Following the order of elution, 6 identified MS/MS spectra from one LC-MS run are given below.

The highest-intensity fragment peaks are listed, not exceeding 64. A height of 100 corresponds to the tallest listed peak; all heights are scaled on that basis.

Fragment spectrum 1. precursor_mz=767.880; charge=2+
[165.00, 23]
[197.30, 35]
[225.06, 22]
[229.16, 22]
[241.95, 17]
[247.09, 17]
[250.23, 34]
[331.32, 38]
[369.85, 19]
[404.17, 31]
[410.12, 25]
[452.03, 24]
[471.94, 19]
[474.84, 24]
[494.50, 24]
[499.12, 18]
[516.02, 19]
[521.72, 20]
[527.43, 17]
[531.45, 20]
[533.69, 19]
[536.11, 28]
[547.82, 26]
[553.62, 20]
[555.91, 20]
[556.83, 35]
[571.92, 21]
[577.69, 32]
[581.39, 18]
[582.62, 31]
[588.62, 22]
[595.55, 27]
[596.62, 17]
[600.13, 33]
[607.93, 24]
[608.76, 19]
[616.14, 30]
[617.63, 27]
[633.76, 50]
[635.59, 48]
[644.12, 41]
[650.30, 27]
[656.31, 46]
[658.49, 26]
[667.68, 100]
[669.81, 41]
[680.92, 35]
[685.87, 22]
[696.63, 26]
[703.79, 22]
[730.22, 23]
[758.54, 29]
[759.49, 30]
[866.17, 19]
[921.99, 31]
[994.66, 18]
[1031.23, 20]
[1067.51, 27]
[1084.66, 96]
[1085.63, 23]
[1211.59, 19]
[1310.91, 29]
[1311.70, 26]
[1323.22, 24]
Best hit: SHPEPQTPKDSPSK
How sure: good, 90%
Elemental formula: C65H103N19O24
Theoretical neutral mass: 1533.7423 Da
Share of listed intensity explained: 20%
Annotated peaks: a2 197.30 | b2 225.06 | y3 331.32 | y9++ 494.50 | y12++ 656.31 | b6-H2O 658.49 | y7 758.54 | y10 1084.66 | y10 13C 1085.63 | y12 1310.91

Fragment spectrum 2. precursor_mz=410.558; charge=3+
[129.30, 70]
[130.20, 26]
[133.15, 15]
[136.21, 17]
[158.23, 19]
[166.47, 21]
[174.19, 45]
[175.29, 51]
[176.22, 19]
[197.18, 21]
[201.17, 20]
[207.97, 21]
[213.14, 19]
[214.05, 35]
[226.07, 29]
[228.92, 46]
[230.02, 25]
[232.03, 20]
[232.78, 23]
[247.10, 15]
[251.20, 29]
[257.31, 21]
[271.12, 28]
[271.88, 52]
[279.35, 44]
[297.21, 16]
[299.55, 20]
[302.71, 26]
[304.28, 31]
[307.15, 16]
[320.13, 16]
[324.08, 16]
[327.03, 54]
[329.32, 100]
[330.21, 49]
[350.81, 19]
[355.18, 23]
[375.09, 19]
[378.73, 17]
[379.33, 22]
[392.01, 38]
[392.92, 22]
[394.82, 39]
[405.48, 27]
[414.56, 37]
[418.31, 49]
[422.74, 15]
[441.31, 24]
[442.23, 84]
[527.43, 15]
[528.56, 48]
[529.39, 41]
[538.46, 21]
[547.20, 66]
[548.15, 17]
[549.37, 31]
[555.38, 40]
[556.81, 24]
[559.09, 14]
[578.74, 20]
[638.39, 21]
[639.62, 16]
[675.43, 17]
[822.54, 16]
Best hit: GRDILKENER
How sure: firm, 99%
Elemental formula: C50H88N18O18
Theoretical neutral mass: 1228.6524 Da
Share of listed intensity explained: 40%
Annotated peaks: y1 175.29 | b2-NH3 197.18 | b2 214.05 | y5+++ 226.07 | b6+++ 228.92 | b7+++ 271.88 | y2 304.28 | b3 329.32 | y9+++ 392.01 | y6++ 394.82 | y3 418.31 | b4 442.23 | b9++ 528.56 | y4 547.20 | y4 13C 548.15 | b5 555.38 | y5 675.43

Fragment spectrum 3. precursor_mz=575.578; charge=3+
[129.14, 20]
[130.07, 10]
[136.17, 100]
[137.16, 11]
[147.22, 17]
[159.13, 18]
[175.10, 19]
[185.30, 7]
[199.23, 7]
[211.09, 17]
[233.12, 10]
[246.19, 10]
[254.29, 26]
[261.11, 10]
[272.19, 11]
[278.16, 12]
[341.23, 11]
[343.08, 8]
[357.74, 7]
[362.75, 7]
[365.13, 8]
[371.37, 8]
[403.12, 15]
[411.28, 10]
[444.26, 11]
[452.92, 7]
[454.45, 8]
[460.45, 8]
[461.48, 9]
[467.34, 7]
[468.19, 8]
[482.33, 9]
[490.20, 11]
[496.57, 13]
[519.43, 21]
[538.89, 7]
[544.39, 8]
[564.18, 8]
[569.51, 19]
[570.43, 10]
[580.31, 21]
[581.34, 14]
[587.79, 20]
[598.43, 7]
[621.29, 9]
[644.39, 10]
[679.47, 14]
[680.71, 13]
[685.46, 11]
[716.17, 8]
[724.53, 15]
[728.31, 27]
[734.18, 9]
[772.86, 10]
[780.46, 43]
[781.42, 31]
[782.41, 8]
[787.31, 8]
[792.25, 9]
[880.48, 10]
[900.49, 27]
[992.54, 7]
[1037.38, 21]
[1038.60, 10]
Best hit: YNSWHHGDFNYER
How sure: firm, 99%
Elemental formula: C78H97N23O23
Theoretical neutral mass: 1723.7128 Da
Share of listed intensity explained: 34%
Annotated peaks: imm Y 136.17 | imm W 159.13 | y1 175.10 | b2-NH3 261.11 | b2 278.16 | b3 365.13 | y10+++ 454.45 | y3 467.34 | y8++ 519.43 | y9++ 587.79 | y11++ 724.53 | y5 728.31 | y7 900.49 | y8 1037.38

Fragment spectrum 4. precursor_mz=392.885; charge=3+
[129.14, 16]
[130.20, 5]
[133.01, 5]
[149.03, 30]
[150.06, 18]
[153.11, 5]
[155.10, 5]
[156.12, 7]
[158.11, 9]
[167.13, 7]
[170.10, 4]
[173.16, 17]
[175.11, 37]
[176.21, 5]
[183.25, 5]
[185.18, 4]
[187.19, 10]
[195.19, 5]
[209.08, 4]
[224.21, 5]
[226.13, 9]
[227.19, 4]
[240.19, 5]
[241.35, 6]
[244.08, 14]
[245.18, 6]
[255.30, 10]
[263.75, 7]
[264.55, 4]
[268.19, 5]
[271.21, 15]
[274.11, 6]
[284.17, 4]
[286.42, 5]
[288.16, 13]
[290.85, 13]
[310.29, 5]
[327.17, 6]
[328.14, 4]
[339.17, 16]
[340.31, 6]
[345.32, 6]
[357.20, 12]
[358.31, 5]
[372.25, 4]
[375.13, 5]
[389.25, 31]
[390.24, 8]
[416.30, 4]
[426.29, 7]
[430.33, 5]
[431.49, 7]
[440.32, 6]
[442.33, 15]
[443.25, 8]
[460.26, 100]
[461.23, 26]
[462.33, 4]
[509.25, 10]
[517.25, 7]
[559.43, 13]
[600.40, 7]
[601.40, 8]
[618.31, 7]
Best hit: GEC[Carbamidomethyl]LVKTLTR
How sure: good, 90%
Elemental formula: C49H89N15O16S
Theoretical neutral mass: 1175.6332 Da
Share of listed intensity explained: 39%
Annotated peaks: y1-NH3 158.11 | y1 175.11 | b2 187.19 | b5-H2O++ 271.21 | y3 389.25 | y3 13C 390.24 | b4-H2O or b8-H2O++ 442.33 | b4 460.26 | b4 13C 461.23 | b5 559.43

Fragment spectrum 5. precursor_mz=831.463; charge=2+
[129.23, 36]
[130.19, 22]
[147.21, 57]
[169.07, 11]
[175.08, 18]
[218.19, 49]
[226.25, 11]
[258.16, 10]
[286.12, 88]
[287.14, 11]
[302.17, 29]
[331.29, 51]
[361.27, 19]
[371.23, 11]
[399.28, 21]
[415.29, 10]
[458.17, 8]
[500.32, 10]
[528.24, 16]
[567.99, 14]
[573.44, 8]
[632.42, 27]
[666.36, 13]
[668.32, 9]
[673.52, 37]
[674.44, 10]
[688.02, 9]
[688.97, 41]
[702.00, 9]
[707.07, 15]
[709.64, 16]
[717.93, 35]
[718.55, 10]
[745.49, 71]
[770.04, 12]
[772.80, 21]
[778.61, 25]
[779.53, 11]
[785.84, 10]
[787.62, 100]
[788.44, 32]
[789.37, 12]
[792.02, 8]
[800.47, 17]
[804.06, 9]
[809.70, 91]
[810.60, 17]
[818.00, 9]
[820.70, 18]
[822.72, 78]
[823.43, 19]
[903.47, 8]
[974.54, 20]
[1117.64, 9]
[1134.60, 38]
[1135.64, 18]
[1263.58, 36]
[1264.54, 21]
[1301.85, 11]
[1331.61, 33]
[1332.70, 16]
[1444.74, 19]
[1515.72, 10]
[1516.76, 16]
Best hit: ESRRGHGHLTSILAK
How sure: good, 90%
Elemental formula: C70H120N26O21
Theoretical neutral mass: 1660.9121 Da
Share of listed intensity explained: 27%
Annotated peaks: y1 147.21 | y2 218.19 | y3 331.29 | y6 632.42 | b12++ 666.36 | y7 745.49 | parent-H2O++ 822.72 | b12 1331.61 | b12 13C 1332.70 | b13 1444.74 | b14 1515.72

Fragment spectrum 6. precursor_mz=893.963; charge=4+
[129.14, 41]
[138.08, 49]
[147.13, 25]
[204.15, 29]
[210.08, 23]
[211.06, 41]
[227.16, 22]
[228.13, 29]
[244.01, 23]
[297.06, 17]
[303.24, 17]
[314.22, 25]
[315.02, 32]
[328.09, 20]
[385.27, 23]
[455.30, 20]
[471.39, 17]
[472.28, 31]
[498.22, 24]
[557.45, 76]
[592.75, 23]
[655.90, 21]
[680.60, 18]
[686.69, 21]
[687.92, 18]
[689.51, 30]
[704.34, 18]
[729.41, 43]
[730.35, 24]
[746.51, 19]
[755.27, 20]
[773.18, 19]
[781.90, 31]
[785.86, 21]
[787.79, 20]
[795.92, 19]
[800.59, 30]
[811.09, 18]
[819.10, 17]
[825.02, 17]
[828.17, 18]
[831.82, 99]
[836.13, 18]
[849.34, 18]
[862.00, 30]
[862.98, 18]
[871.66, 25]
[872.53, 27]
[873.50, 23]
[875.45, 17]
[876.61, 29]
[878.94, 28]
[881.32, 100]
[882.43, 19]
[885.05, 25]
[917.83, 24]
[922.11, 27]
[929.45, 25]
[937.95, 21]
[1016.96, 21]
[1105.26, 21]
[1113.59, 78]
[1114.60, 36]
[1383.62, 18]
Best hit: VKAFNNKGDGPYSLVAVINSAQDAPSEAPTEVGVK
How sure: good, 90%
Elemental formula: C157H250N42O53
Theoretical neutral mass: 3571.8158 Da
Share of listed intensity explained: 41%
Annotated peaks: y1-H2O 129.14 | y1 147.13 | b2-H2O 210.08 | b2 228.13 | y3 303.24 | y4-NH3 385.27 | y11++ 557.45 | y7 729.41 | y7 13C 730.35 | b14++ 746.51 | b15++ 795.92 | y8 800.59 | b16++ 831.82 | b17++ 881.32 | y9 929.45 | b18++ 937.95 | y11 1113.59 | y11 13C 1114.60

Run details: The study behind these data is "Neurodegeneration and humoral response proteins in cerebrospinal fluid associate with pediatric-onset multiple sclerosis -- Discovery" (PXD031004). The biological source of the sample is Homo sapiens. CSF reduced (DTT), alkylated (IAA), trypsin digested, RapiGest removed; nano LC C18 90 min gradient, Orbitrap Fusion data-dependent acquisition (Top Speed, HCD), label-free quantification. Experimental condition: material: cerebrospinal fluid; time: first demyelinating attack. Proteins were subjected to digestion with trypsin. Measurements were performed with Orbitrap Fusion as the instrument. Expect fragment mass errors of up to 0.5 m/z.